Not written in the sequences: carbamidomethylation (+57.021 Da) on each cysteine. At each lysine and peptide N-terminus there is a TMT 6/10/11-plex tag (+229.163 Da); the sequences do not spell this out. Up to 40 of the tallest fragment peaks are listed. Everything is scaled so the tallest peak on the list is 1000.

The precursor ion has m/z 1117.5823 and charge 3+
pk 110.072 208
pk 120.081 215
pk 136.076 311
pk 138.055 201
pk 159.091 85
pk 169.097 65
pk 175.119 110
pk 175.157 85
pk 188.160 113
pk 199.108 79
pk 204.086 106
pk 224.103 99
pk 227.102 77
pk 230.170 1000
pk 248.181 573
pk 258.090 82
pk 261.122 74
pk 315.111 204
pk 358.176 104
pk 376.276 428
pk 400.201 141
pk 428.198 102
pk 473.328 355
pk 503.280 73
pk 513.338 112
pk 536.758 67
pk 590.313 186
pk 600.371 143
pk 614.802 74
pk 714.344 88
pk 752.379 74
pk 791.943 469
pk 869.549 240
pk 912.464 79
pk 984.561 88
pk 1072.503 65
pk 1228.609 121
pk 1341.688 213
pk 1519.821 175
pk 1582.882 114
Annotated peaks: 230.170 tag ion; 791.943 y12 2+; 376.276 y1; 136.076 immonium Y; 869.549 y6; 1341.688 b10; 110.072 immonium H; 315.111 internal-PCG; 590.313 b3; 600.371 y3; 1228.609 b9; 1582.882 y12; 513.338 y2; 358.176 internal-PPY; 428.198 internal-GLPC; 714.344 internal-PPYIQN(+0.98); 984.561 y7; 159.091 immonium W; 258.090 internal-PC; 912.464 b6; 261.122 internal-PY; 503.280 b2; 1072.503 b7
Best candidate: WSSPPQCVGLPCGLPPYIQN(+0.98)GVISHK, fairly high
Precursor error: -3.2 ppm | Backbone bonds with an ion: 12 of 25 | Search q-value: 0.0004 | From protein: Complement factor H (CFH, A0AAA9TIA3) | Location: 1050-1075 | Observed mass: 3349.725 Da | Residues the ladder does not order: W1-S2, P4-Q6, V8-G9, P11-L14, P15-Q19, G21-I23

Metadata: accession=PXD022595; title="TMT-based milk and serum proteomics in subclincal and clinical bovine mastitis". The biological source of the sample is Bos taurus. BCA protein assay; 35 µg protein reduced (DTT), alkylated (IAA), acetone-precipitated, trypsin-digested; TMT sixplex labelling with pooled internal standard; DDA LC-MS/MS on Q Exactive. Experimental condition: material: serum. The enzyme used for digestion was trypsin. Spectra from Q Exactive.